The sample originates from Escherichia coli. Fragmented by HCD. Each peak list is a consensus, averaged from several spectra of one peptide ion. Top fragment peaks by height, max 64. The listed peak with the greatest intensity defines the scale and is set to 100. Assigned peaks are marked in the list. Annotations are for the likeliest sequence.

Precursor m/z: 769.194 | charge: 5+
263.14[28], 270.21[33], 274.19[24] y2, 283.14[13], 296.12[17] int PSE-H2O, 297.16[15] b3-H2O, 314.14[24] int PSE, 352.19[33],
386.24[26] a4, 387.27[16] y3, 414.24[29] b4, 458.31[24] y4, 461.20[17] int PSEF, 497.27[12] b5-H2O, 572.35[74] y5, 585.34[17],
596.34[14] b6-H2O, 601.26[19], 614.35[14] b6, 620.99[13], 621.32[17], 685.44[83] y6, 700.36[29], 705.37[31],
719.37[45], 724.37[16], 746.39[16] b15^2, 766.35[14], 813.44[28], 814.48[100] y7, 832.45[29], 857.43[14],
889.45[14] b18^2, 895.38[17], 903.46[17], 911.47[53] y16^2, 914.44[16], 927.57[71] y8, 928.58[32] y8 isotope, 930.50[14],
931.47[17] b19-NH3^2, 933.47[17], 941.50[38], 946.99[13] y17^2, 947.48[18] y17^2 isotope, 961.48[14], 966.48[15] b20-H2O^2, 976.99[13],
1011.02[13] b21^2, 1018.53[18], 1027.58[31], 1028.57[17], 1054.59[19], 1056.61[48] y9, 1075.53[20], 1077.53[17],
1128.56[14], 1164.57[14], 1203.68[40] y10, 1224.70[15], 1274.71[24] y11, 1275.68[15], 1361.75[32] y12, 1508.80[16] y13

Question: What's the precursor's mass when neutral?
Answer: 3840.934 Da, found by subtracting 1.00728 from the m/z and multiplying the difference by 5.

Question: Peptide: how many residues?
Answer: A total of 37 residues.

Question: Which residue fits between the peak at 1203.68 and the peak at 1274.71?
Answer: The peaks are 71.03 apart, matching alanine (A) with residue mass 71.04.

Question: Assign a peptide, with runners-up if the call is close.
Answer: LSNVTVGAGMVHEPVSQATAAPSEFSAFELELNALVR, firm

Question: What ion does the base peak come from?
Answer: The peak at m/z 814.48 is y7: the last 7 residues (ELNALVR), charge 1+.

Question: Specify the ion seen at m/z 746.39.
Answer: The peak at m/z 746.39 comes from b15^2, that is, the first 15 residues (LSNVTVGAGMVHEPV), charge 2+.

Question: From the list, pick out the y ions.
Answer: y2, y3, y4, y5, y6, y7, y8, y9, y10, y11, y12, y13, y16 and y17.